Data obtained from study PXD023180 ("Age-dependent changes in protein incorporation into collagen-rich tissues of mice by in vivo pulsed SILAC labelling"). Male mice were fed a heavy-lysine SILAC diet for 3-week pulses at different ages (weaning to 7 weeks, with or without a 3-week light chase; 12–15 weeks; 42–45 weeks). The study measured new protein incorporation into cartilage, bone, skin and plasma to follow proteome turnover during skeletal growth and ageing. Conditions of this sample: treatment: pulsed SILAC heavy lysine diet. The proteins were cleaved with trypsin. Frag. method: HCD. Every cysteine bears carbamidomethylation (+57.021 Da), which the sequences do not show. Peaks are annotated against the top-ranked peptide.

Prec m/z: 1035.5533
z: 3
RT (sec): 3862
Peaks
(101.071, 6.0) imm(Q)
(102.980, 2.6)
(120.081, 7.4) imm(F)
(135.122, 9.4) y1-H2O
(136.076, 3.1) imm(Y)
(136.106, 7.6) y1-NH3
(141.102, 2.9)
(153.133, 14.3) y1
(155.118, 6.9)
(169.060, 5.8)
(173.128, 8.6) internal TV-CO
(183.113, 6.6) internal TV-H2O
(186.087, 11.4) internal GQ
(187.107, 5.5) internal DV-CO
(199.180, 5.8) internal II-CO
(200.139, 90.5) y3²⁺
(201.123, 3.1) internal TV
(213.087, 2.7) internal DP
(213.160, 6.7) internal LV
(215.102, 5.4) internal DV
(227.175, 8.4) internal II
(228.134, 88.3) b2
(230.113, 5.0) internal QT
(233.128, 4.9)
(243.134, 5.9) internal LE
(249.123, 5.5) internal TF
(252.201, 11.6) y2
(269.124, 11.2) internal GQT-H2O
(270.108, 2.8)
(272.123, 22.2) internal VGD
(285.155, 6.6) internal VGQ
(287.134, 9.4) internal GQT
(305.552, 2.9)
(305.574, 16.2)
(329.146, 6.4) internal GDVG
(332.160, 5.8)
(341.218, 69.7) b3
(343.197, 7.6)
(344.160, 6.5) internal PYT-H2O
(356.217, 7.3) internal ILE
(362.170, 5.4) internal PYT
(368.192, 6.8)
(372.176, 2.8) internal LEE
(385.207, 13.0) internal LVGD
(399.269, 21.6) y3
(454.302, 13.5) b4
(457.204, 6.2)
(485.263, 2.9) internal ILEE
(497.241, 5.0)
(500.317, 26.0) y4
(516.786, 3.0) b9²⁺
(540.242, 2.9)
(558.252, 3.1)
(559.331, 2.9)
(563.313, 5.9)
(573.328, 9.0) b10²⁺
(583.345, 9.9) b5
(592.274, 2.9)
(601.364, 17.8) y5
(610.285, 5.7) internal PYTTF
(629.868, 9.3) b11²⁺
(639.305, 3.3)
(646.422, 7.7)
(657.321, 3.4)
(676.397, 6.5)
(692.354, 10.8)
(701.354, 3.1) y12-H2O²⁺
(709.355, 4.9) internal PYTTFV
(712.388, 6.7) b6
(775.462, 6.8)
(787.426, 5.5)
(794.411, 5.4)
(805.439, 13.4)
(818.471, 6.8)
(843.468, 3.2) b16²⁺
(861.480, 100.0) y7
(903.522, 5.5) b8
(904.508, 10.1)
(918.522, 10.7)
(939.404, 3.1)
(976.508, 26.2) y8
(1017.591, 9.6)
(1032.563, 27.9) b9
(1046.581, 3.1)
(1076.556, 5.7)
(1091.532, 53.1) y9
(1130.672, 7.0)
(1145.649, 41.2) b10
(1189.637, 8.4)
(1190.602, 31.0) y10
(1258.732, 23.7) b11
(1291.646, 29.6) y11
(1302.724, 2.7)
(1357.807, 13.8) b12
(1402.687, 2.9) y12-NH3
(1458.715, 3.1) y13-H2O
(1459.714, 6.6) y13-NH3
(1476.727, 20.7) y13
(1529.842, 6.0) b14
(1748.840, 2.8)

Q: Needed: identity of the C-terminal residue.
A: Lysine [K].

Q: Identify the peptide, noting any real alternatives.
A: NIILEEGK(+6)EILVGDVGQTVDDPYTTFVK(+6)
Conf.: confident

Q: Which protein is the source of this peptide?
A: Cofilin-1 (Cfl1, P18760), residues 46 to 73.